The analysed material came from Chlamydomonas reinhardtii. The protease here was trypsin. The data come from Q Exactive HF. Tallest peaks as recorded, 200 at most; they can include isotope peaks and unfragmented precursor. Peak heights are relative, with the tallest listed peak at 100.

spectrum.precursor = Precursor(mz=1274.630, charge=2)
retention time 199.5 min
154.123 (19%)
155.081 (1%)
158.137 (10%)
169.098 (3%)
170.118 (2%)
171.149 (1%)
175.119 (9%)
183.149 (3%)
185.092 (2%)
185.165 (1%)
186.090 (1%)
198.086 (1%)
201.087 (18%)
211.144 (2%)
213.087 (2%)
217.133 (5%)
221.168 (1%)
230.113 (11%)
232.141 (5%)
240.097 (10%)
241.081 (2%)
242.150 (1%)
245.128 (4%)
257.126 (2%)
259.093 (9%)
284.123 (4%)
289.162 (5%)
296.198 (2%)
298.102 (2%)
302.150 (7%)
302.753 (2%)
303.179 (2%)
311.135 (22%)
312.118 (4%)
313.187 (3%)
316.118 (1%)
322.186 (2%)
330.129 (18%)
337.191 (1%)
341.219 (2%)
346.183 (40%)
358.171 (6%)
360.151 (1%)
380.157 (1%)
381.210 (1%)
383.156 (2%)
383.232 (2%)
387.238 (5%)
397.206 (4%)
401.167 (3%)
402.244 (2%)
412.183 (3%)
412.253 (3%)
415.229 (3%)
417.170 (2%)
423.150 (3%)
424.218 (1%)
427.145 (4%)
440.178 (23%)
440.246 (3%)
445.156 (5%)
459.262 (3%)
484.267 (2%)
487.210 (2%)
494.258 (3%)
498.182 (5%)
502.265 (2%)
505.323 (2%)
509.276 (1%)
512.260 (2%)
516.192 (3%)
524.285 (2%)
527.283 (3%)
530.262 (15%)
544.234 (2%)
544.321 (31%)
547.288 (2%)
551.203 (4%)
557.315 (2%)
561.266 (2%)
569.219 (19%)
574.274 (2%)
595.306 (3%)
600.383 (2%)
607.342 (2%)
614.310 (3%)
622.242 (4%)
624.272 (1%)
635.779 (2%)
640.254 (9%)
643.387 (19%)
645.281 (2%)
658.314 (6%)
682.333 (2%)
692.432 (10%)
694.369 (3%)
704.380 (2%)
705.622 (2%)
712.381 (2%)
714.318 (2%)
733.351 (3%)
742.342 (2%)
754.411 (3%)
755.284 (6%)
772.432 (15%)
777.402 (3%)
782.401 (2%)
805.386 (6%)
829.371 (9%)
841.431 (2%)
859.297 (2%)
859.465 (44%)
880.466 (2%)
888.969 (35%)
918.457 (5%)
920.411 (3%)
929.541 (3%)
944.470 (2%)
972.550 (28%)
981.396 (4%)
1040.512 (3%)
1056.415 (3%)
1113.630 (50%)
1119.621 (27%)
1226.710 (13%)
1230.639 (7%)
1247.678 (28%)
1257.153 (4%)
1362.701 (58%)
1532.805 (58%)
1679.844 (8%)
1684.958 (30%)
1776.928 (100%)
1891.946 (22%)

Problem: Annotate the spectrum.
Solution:
- y1, 175.12
- y2, 232.14
- y3, 289.16
- y4, 346.18
- y5, 544.32
- y6, 643.39
- y7, 772.43
- y8, 859.47
- y9, 972.55
- y10, 1119.62
- y11, 1247.68
- y12, 1362.70
- y14, 1532.81
- y16, 1776.93
- y16^2, 888.97
- y17, 1891.95
- b2, 257.13
- y11-17, 1230.64
- b2-17, 240.10
- b3-17, 311.14
- b4-17, 440.18
- b5-17, 569.22
- b6-17, 640.25
- b7-17, 755.28
- int. DP-28, 185.09
- int. AE, 201.09
- int. DP, 213.09
- int. PF-28, 217.13
- int. EE-18, 241.08
- int. PF, 245.13
- int. EE, 259.09
- int. ADP, 284.12
- int. PFG, 302.15
- int. AEE-18, 312.12
- int. K(+70.04)GG, 313.19
- int. AEE, 330.13
- int. AEEA, 401.17
- int. VK(+70.04)GG, 412.25
- int. EEAD, 445.16
- int. PFGLD, 530.26

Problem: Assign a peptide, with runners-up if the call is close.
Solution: QQAEEADPFGLDQFLSEVK(+70.04)GGGR
Confidence in the match: highly likely
Lower-ranked matches: none close

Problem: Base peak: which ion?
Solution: The annotation at m/z 1776.928 is y16, which stands for the last 16 residues (PFGLDQFLSEVKGGGR), charge 1+.

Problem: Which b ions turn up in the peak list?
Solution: b2.

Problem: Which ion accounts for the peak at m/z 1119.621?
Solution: That peak, m/z 1119.621, is y10: the last 10 residues (FLSEVKGGGR), charge 1+.

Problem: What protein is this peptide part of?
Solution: SKI-interacting protein SKIP SNW domain-containing protein (CHLRE_01g051100v5, A0A2K3E831), residues 614 to 636.